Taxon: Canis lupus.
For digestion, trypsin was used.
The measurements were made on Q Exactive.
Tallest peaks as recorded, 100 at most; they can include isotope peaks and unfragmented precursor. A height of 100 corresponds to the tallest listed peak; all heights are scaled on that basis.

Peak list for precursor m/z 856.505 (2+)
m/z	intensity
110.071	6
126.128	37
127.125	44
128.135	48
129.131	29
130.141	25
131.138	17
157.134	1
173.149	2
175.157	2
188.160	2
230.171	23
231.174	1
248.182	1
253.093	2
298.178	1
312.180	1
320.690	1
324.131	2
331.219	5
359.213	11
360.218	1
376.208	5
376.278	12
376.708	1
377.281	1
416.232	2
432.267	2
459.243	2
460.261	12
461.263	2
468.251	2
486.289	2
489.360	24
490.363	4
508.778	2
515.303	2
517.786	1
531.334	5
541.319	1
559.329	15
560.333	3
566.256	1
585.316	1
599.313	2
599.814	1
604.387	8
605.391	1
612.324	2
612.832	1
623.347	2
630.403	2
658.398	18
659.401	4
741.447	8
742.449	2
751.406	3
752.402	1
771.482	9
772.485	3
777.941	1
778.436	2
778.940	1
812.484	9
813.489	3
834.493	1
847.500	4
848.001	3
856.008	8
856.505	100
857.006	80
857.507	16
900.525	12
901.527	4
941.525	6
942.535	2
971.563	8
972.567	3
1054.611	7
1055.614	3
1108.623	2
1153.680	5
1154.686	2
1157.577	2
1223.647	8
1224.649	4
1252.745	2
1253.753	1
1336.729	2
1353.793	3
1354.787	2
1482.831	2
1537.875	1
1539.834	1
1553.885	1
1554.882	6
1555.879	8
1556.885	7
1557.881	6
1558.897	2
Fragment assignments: {"376.278": "y1", "489.360": "y2", "604.387": "y3", "741.447": "y4", "812.484": "y5", "941.525": "y6", "1054.611": "y7", "1153.680": "y8", "1252.745": "y9", "1353.793": "y10", "359.213": "b1", "460.261": "b2", "559.329": "b3", "658.398": "b4", "771.482": "b5", "900.525": "b6", "971.563": "b7", "1108.623": "b8", "1223.647": "b9", "612.324": "b9++", "1336.729": "b10", "541.319": "b3-H2O", "331.219": "a1", "432.267": "a2", "531.334": "a3", "630.403": "a4", "847.500": "prec-H2O++", "856.505": "prec++", "253.093": "internal-HD", "324.131": "internal-AHD", "110.071": "Imm-H", "230.171": "cleaved tag", "126.128": "reporter ion", "127.125": "reporter ion", "128.135": "reporter ion", "129.131": "reporter ion", "130.141": "reporter ion", "131.138": "reporter ion", "231.174": "cleaved tag M+1", "360.218": "b1 M+1", "377.281": "y1 M+1", "461.263": "b2 M+1", "490.363": "y2 M+1", "560.333": "b3 M+1", "605.391": "y3 M+1", "659.401": "b4 M+1", "742.449": "y4 M+1", "772.485": "b5 M+1", "813.489": "y5 M+1", "848.001": "prec-H2O++ M+1", "857.006": "prec++ M+1", "857.507": "prec++ M+2", "901.527": "b6 M+1", "942.535": "y6 M+1", "972.567": "b7 M+1", "1055.614": "y7 M+1", "1154.686": "y8 M+1", "1224.649": "b9 M+1", "1253.753": "y9 M+1", "1354.787": "y10 M+1"}
ID: [+229.1629]-ETVVLEAHDLK[+229.1629]
Match confidence: confident, 99%
Also possible: none
PTMs: a TMT 6/10/11-plex tag on the N-terminus and a TMT 6/10/11-plex tag on K11 | Monoisotopic mass: 1710.9922 Da | Bonds covered: 10 of 10 | Protein: Complement C3 (C3, A0A8C0NYP3) | Species: Canis lupus | Order not shown by the fragments: none